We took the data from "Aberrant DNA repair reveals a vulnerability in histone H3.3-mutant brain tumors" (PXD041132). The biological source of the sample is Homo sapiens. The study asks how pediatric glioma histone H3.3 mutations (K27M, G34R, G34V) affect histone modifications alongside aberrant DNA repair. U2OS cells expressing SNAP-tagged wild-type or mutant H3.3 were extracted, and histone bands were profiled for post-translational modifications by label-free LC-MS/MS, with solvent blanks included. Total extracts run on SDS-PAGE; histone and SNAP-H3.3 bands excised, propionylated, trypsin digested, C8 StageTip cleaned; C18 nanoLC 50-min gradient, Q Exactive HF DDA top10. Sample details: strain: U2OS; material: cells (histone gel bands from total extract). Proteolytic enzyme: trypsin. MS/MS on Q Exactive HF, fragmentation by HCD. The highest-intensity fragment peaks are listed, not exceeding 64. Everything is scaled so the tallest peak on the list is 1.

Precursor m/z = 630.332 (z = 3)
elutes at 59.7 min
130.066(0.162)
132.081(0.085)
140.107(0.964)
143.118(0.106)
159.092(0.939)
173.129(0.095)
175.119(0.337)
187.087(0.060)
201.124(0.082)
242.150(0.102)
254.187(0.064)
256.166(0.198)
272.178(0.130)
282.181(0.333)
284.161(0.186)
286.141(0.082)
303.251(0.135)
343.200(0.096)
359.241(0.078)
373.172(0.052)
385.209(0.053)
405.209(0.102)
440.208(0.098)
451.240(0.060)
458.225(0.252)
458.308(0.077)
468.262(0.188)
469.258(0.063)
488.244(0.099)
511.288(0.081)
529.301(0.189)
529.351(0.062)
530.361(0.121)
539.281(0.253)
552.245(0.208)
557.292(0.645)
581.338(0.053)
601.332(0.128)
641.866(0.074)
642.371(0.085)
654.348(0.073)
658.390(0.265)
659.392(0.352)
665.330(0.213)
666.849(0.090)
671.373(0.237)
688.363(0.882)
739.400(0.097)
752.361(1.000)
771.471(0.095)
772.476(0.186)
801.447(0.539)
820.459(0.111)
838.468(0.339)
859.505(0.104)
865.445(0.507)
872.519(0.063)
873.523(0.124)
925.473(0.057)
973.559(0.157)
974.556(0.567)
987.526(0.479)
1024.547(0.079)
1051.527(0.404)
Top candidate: [+56.0262]-KGTDVPK[+56.0262]WISIM[+15.9949]TER
Probability correct: 70%
Could also be: K[+56.0262]GTDVPK[+56.0262]WISIM[+15.9949]TER (confidence 20%)
Matched peaks for the first candidate: 752.361: y6, 159.092: immonium W, 688.363: y6-CH4SO, 557.292: b5, 801.447: y7-CH4SO, 865.445: y7, 987.526: y8-CH4SO, 1051.527: y8, 838.468: b7, 175.119: y1, 282.181: PK[+56.0262] internal, 539.281: b5-H2O, 458.225: b4, 665.330: y5, 552.245: y4, 529.301: a5, 468.262: PK[+56.0262]W internal, 601.332: y5-CH4SO, 820.459: b7-H2O, 242.150: b2, 405.209: y3, 488.244: y4-CH4SO, 343.200: b3, 173.129: IS-CO internal, 666.849: y10^2, 201.124: IS internal, 1024.547: b8, 654.348: b6, 254.187: PK[+56.0262]-CO internal, 373.172: GTDV internal